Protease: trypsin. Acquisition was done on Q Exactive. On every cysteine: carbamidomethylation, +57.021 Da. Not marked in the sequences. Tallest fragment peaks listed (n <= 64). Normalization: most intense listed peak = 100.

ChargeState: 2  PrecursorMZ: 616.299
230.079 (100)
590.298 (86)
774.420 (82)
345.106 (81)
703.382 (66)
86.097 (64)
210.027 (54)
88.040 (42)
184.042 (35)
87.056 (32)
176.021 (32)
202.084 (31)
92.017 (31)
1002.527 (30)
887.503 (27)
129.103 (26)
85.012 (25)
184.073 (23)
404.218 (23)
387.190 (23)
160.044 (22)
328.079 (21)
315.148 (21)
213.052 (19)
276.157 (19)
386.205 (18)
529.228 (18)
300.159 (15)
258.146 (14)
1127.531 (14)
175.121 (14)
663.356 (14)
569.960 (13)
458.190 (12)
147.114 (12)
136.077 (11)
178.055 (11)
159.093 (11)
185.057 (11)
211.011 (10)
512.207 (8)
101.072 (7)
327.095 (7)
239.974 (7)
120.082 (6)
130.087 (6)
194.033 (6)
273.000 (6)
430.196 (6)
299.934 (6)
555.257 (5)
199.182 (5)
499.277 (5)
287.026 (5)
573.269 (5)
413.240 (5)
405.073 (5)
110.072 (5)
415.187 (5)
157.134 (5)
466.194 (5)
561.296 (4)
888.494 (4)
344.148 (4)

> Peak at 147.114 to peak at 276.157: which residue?
Observed difference: 129.043. Matching residue: glutamate (E). Residue mass: 129.043.

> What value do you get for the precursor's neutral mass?
1230.583 Da. Working: subtract the proton mass 1.00728 from the m/z, then multiply by 2.

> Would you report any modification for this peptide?
No, none.

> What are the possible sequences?
NDDLAIWQEK (prob. 99%)

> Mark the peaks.
230.079 = b2 | 590.298 = y4 | 774.420 = y6 | 345.106 = b3 | 703.382 = y5 | 86.097 = imm(L/I) | 88.040 = imm(D) | 87.056 = a1 | 202.084 = a2 | 1002.527 = y8 | 887.503 = y7 | 129.103 = y1-H2O | 404.218 = y3 | 387.190 = y3-NH3 | 328.079 = b3-NH3 | 315.148 = int WQ | 213.052 = b2-NH3 | 276.157 = y2 | 386.205 = y3-H2O | 529.228 = b5 | 300.159 = int DLA | 258.146 = y2-H2O | 458.190 = b4 | 147.114 = y1 | 159.093 = imm(W) | 512.207 = b5-NH3 | 101.072 = imm(Q) | 327.095 = b3-H2O | 130.087 = y1-NH3 | 430.196 = a4 | 573.269 = y4-NH3 | 413.240 = int DLAI | 415.187 = int DDLA | 344.148 = int DDL

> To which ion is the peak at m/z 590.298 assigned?
The peak at m/z 590.298 comes from y4, that is, the last 4 residues (WQEK), charge 1+.